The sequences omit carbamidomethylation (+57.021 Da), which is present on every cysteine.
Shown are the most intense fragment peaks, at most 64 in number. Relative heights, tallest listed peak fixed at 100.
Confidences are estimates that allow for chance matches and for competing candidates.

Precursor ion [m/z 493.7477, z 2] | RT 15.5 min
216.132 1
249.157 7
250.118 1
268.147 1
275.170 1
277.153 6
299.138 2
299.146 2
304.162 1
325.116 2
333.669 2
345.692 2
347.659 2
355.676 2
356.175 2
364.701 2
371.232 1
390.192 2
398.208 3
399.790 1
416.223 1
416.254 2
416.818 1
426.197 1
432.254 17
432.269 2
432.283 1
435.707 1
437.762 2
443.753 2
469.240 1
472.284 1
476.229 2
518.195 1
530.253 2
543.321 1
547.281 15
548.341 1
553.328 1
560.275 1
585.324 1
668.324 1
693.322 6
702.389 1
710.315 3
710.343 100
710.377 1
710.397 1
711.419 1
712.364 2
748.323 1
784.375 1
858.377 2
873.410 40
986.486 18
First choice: LYYDKER
How sure: 0.99
Mods: none | Molecular formula: C45H67N11O14 | Calculated monoisotopic mass: 985.4869 Da | Intensity explained: 76% | Bond coverage: 5 of 6 | Source protein: NADH-quinone oxidoreductase subunit I (nuoI, Q9A6Y4) | Organism: Caulobacter vibrioides | Residues the ladder does not order: E6-R7
Peak assignments:
216.132 1 ?
249.157 7 a(2)
250.118 1 ?
268.147 1 ?
275.170 1 ?
277.153 6 b(2)
299.138 2 ?
299.146 2 ?
304.162 1 y(2)
325.116 2 ?
333.669 2 ?
345.692 2 ?
347.659 2 ?
355.676 2 y(5)(2+)
356.175 2 ?
364.701 2 ?
371.232 1 ?
390.192 2 ?
398.208 3 ?
399.790 1 ?
416.223 1 ?
416.254 2 ?
416.818 1 ?
426.197 1 ?
432.254 17 y(3)
432.269 2 ?
432.283 1 ?
435.707 1 ?
437.762 2 ?
443.753 2 ?
469.240 1 ?
472.284 1 ?
476.229 2 ?
518.195 1 ?
530.253 2 y(4)-NH3
543.321 1 ?
547.281 15 y(4)
548.341 1 ?
553.328 1 ?
560.275 1 ?
585.324 1 ?
668.324 1 ?
693.322 6 y(5)-NH3
702.389 1 ?
710.315 3 ?
710.343 100 y(5)
710.377 1 ?
710.397 1 ?
711.419 1 ?
712.364 2 ?
748.323 1 ?
784.375 1 ?
858.377 2 ?
873.410 40 y(6)
986.486 18 p

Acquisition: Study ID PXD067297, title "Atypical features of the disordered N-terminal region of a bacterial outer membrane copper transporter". The sample was taken from Caulobacter vibrioides NA1000. The sample: strain: NA1000; medium: PYE. The protease here was trypsin. For these measurements the instrument was timsTOF Pro.